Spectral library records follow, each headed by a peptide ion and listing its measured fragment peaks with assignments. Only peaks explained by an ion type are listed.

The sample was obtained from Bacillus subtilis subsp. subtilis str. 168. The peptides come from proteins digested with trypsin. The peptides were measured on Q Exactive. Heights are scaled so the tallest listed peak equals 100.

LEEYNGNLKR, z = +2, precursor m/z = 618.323
136.076 15 imm Y
158.091 12 y1-NH3
175.119 49 y1
215.139 100 a2
243.134 66 b2
701.395 12 y6
864.471 32 y7
993.506 52 y8
1122.560 16 y9
Confidence: 0.99

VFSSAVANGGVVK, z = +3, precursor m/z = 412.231
120.081 90 imm F
129.102 100 y1-H2O
130.086 63 y1-NH3
147.113 93 y1
214.118 16 internal GGV
219.149 46 a2
228.098 42 internal SSA-H2O
229.094 25 internal NGG
246.107 14 internal SSA
246.181 53 y2
247.144 22 b2
328.162 19 internal NGGV
329.181 14 internal SAVA
345.175 14 internal SSAV
459.291 31 y5
492.246 14 b5
556.307 15 y6-NH3
573.335 39 y6
627.346 21 y7-NH3
644.371 39 y7
Confidence: 0.99

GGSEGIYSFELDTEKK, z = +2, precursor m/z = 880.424
102.055 7 imm E
120.081 9 imm F
129.102 34 y1-H2O
130.086 14 y1-NH3
136.076 12 imm Y
147.113 31 y1
184.072 11 b3-H2O
187.072 6 internal EG
199.072 6 internal SE-H2O
202.084 8 b3
217.082 9 internal SE
256.094 9 internal GSE-H2O
274.101 11 internal GSE
275.208 11 y2
313.113 13 b4-H2O
331.124 6 b4
370.135 19 b5-H2O
388.145 8 b5
473.237 22 a6
483.220 14 b6-H2O
501.231 6 b6
505.297 18 y4
620.328 7 y5
715.368 3 y12²⁺
733.405 3 y6
862.445 16 y7
1009.519 14 y8
1096.550 52 y9
1259.615 100 y10
1372.685 4 y11
1429.711 10 y12
Confidence: 0.99

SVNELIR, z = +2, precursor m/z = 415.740
158.093 1 y1-NH3
159.113 100 a2
175.119 14 y1
187.108 13 b2
216.099 2 internal NE-CO
244.093 6 internal NE
271.176 3 y2-NH3
288.203 6 y2
357.176 5 internal NEL
401.288 9 y3
530.331 8 y4
627.347 8 y5-NH3
644.373 57 y5
Confidence: 0.99